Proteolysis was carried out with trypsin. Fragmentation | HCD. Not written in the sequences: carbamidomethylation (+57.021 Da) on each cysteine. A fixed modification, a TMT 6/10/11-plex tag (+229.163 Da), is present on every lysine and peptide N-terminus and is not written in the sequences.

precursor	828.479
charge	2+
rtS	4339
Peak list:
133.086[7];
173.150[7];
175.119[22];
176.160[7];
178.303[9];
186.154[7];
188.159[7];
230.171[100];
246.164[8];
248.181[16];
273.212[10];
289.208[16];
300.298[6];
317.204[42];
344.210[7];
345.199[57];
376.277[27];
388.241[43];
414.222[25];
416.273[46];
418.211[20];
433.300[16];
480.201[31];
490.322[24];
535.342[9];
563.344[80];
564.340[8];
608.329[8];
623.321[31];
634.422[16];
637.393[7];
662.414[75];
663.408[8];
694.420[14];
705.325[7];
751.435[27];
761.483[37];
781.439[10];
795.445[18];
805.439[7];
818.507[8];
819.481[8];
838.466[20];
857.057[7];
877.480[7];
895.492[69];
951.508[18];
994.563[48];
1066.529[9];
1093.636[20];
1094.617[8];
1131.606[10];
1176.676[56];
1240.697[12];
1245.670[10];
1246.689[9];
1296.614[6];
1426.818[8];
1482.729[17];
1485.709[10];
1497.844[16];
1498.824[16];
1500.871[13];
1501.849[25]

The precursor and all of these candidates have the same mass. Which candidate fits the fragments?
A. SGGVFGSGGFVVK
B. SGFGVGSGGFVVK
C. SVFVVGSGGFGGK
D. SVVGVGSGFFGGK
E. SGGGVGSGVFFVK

C
Compare the matched b and y ions: 2 for A, 2 for B, 17 for C, 7 for D and 2 for E.

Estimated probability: 99%
Peak identities:
intact tag	230.171
a1	289.208
b1	317.204
y1	376.277
b2	416.273
y2	433.300
y3	490.322
a3	535.342
b3	563.344
a4	634.422
y4	637.393
b4	662.414
y5	694.420
y6	751.435
b5	761.483
b6	818.507
prec-H2O²⁺	819.481
y7	838.466
y8-H2O	877.480
y8	895.492
y9	994.563
y10	1093.636
y11	1240.697